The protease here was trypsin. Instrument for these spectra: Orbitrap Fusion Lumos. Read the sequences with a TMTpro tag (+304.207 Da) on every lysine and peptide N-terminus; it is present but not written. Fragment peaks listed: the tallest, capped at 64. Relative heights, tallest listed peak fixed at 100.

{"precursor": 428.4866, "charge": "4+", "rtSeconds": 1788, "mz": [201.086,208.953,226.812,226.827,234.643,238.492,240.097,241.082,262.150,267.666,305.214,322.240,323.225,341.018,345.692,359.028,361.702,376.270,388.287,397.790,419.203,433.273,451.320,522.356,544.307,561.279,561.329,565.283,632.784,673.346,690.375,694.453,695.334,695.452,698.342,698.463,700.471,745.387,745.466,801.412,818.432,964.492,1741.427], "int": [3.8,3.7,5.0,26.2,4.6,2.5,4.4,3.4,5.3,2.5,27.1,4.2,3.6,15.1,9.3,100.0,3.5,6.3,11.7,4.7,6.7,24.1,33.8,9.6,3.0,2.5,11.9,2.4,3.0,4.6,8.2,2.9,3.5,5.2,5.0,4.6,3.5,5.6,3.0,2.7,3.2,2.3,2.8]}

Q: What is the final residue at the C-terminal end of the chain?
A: It is lysine (K).

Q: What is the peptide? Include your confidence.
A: QQEQAEGNAK
Assignment confidence: 99%

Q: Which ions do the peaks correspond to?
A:
| m/z | ion |
|---|---|
| 451.32 | y1+ |
| 305.21 | cleaved tag |
| 433.27 | b1+ |
| 561.33 | b2+ |
| 522.36 | y2+ |
| 690.38 | b3+ |
| 673.35 | b3-NH3+ |
| 818.43 | b4+ |
| 544.31 | b2-NH3+ |
| 801.41 | b4-NH3+ |

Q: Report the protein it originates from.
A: Peptidyl-prolyl cis-trans isomerase (fkpA, Q6MK44), residues 91 to 100.

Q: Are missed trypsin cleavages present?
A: No site was missed.

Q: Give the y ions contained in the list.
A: y1 and y2.